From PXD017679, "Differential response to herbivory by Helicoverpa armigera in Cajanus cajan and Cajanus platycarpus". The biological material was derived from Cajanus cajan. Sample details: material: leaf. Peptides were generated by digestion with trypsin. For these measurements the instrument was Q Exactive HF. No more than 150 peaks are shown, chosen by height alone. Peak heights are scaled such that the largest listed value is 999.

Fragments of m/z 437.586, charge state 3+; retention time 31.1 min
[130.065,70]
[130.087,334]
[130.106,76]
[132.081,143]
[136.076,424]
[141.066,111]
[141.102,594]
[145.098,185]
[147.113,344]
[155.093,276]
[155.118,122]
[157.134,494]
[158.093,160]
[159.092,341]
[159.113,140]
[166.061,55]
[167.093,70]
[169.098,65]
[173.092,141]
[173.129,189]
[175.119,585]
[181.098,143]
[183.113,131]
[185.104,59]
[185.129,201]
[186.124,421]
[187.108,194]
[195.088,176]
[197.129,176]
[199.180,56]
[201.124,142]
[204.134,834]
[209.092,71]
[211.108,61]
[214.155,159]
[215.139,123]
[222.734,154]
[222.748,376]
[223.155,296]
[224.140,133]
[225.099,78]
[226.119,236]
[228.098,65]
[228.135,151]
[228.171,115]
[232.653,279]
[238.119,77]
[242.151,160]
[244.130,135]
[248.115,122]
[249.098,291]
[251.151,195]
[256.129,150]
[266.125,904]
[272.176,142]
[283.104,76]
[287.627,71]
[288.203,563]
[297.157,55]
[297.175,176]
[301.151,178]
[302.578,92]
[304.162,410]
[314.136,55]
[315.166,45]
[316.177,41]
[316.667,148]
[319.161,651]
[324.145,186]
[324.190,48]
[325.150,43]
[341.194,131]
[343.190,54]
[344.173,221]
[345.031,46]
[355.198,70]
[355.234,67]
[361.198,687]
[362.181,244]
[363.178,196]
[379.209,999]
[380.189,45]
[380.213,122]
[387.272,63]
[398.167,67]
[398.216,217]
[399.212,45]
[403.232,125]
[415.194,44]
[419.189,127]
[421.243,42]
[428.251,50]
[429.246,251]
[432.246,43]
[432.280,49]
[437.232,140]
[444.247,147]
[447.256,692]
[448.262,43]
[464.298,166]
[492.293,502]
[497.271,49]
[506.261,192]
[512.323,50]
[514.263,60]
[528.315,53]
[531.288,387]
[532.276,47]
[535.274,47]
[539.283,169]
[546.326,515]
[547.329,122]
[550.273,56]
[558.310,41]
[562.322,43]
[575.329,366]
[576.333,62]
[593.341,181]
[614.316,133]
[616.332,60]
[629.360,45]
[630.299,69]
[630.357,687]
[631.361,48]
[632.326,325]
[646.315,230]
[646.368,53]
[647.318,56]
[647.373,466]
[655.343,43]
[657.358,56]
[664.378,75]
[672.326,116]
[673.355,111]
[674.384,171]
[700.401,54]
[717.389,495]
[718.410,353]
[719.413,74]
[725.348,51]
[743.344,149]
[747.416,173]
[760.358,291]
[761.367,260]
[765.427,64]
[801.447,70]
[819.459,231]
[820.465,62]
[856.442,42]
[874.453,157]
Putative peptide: HQLITATVKDGK (confidence 99%)
Modifications: none
Calculated mass: 1309.7354 Da
Intensity explained: 46%
Bonds covered: 10 of 11
Source protein: 23 kDa subunit of oxygen evolving system of photosystem II (KK1_035549, A0A151RKE1)
Taxon: Cajanus cajan
Stretches of unproven order: H1-Q2
What each peak is:
y1	147.11
y2	204.13
y3	319.16
y4	447.26
y5	546.33
y6	647.37
y6^2+	324.19
y7	718.41
y8	819.46
b2	266.13
b3	379.21
b4	492.29
b5	593.34
b5^2+	297.18
b6	664.38
b7	765.43
y1-NH3	130.09
y2-H2O	186.12
y2-NH3	187.11
y3-H2O	301.15
y4-H2O	429.25
y5-H2O	528.32
y6-H2O	629.36
y7-H2O	700.40
y8-H2O	801.45
b2-H2O	248.12
b2-NH3	249.10
b3-H2O	361.20
b3-NH3	362.18
b5-H2O	575.33
b6-H2O	646.37
b7-H2O	747.42
a4	464.30
internal-TA-CO	145.10
internal-TA	173.09
internal-TV-CO	173.13
internal-TV-H2O	183.11
internal-IT-H2O	197.13
internal-TV	201.12
internal-QL-CO	214.16
internal-IT	215.14
internal-VK	228.17
internal-QL	242.15
internal-KD	244.13
internal-QLI	355.23
internal-TVKD	444.25
b3 13C	380.21
y4 13C	448.26
y5 13C	547.33
b5-H2O 13C	576.33
y7 13C	719.41
y8 13C	820.47
Probable second peptide in the scan: GTSVQDLR [z=2] - y1 175.12, y2 288.20, y3 403.23, y4 531.29, y5 630.36, y6 717.39